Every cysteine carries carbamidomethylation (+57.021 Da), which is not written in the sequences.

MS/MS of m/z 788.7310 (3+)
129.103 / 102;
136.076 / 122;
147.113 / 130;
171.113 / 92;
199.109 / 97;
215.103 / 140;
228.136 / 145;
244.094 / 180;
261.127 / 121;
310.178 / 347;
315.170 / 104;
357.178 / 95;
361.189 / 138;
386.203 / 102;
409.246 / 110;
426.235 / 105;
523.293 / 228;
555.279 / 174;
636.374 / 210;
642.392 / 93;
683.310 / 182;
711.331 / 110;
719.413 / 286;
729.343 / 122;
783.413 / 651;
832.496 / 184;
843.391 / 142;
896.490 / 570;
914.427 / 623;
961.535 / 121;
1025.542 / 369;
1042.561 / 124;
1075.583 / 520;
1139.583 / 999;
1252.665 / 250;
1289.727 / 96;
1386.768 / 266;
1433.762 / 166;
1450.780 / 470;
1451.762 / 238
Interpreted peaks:
147.113 y1
310.178 y2
409.246 y3
523.293 y4
636.374 y5
783.413 y6
896.490 y7
1025.542 y8
1139.583 y9
1252.665 y10
1450.780 y12
215.103 b2
729.343 b7
843.391 b8
914.427 b9
129.103 y1-H2O
719.413 y6-CH4SO
832.496 y7-CH4SO
961.535 y8-CH4SO
1075.583 y9-CH4SO
1386.768 y12-CH4SO
1433.762 y12-NH3
711.331 b7-H2O
315.170 a3
171.113 int. PT-CO
199.109 int. PT
228.136 int. LN
244.094 int. DQ
261.127 int. IM(+15.99)
357.178 int. LNE
386.203 int. SLNA
426.235 int. PTLN
555.279 int. PTLNE
136.076 Y immonium
Leading candidate: VDQGESLNAPTLNEIM(+15.99)LNVYK - 99%
PTMs: oxidation on M16
Share of listed intensity explained: 91%
Bonds covered: 14 of 20

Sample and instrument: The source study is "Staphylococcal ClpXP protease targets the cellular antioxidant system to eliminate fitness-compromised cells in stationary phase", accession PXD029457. The sample was taken from Staphylococcus aureus. enzyme=trypsin. The instrument was Orbitrap Fusion Lumos.